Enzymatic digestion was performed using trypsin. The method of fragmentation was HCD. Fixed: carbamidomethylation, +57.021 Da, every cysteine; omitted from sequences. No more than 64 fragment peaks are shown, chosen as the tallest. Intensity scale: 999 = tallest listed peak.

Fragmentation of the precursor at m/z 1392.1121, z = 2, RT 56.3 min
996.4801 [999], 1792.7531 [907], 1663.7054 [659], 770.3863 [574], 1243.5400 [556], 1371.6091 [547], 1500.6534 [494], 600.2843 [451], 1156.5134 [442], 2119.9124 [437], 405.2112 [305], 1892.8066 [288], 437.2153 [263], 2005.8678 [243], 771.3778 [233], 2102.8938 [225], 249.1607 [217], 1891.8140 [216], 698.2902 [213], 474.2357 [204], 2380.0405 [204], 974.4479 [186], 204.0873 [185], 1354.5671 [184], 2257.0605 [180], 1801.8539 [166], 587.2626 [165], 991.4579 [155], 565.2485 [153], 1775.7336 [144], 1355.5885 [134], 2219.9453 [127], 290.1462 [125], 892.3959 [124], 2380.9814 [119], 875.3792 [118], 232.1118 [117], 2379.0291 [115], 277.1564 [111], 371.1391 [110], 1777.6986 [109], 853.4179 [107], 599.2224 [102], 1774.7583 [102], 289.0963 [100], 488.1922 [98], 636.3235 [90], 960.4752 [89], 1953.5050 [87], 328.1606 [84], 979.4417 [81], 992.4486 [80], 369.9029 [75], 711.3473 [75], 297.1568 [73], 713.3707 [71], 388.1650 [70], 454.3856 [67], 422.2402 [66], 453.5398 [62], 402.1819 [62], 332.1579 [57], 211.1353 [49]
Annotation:
- y2+, 290.1462
- y3+, 437.2153
- y4+, 600.2843
- y5+, 713.3707
- y6+, 770.3863
- y8+, 996.4801
- y9+, 1156.5134
- y10+, 1243.5400
- y11+, 1371.6091
- y12+, 1500.6534
- y13+, 1663.7054
- y14+, 1792.7531
- y15+, 1891.8140
- y16+, 2005.8678
- y17+, 2119.9124
- y19+, 2379.0291
- b2+, 277.1564
- b3+, 405.2112
- b4+, 565.2485
- b7+, 892.3959
- b8+, 991.4579
- y8-NH3+, 979.4417
- y11-NH3+, 1354.5671
- y14-H2O+, 1774.7583
- y14-NH3+, 1775.7336
- y17-NH3+, 2102.8938
- b7-NH3+, 875.3792
- b8-NH3+, 974.4479
- a2+, 249.1607
- QC internal, 289.0963
- VNN internal, 328.1606
- QCV internal, 388.1650
- LQC internal, 402.1819
- CVNN internal, 488.1922
- y15+ iso1, 1892.8066
- y19+ iso1, 2380.0405
Assignment: YLQCVNNVEYEQSCPEGLYFDR
P(correct): 0.99
Alternative assignments: -
Mods: only the fixed ones; Calculated mass: 2782.2003 Da; Explained intensity: 76%; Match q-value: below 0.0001; Residues the ladder does not order: Y1-L2, P15-E16, D21-R22